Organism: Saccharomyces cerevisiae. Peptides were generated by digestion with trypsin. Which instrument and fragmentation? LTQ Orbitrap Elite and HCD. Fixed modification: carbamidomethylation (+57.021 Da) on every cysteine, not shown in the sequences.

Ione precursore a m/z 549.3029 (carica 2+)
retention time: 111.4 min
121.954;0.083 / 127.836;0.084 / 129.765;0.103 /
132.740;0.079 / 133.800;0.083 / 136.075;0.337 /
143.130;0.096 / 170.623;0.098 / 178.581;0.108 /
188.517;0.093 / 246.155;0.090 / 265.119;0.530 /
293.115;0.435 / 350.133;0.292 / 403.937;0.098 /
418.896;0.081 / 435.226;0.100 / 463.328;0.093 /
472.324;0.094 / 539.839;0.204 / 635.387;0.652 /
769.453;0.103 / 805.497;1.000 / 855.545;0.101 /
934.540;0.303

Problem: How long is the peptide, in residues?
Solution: Peptide length = 9 residues.

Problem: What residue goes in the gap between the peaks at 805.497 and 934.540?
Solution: Difference 129.043, in line with glutamate (E) (residue mass 129.043).

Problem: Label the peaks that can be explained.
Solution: 246.155 y2 | 472.324 y4 | 635.387 y5 | 805.497 y7 | 934.540 y8 | 293.115 b2 | 350.133 b3 | 265.119 a2 | 136.075 imm. Y

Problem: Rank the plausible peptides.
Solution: YEGIYLIAR (confidence 99%)

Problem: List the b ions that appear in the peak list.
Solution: b2 and b3.

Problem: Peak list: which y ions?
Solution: y2, y4, y5, y7 and y8.

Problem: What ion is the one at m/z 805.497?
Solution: It is y7 at m/z 805.497: the last 7 residues (GIYLIAR), charge 1+.